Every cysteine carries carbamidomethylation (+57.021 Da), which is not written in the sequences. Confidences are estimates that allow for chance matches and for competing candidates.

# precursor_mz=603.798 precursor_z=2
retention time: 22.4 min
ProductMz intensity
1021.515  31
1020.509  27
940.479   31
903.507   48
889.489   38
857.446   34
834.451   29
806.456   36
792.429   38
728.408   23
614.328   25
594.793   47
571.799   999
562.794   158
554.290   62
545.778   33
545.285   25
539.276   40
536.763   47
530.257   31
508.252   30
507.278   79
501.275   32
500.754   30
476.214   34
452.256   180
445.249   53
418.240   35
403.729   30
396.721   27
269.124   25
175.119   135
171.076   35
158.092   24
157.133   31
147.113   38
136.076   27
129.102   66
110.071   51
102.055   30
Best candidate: ERENLM[+15.9949]GSVR
How sure: 0.90
Modifications: oxidation on M6
Elemental formula: C47H83N17O18S
Calculated mass: 1205.5823 Da
Explained intensity: 54%
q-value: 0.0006
Source protein: Golgi SNAP receptor complex member 1 (GOSR1, O95249)
Residues: 134-143
Precursor neutral mass: 1205.581 Da
Ion assignments:
ion	m/z
parent-CH4SO²⁺	571.799
y1	175.119
y9-CH4SO²⁺	507.278
parent-H2O²⁺	594.793
y9²⁺	539.276
y4	418.240
y8-CH4SO	857.446
y5-CH4SO	501.275
a1	102.055
b2-NH3	269.124
y1-NH3	158.092
y7-CH4SO	728.408

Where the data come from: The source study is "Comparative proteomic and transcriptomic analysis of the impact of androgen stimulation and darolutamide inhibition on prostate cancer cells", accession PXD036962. The biological material was derived from Homo sapiens. Sample details: strain: VCaP; material: prostate cancer cell line. Enzyme: trypsin. Measured on Q Exactive Plus (HCD).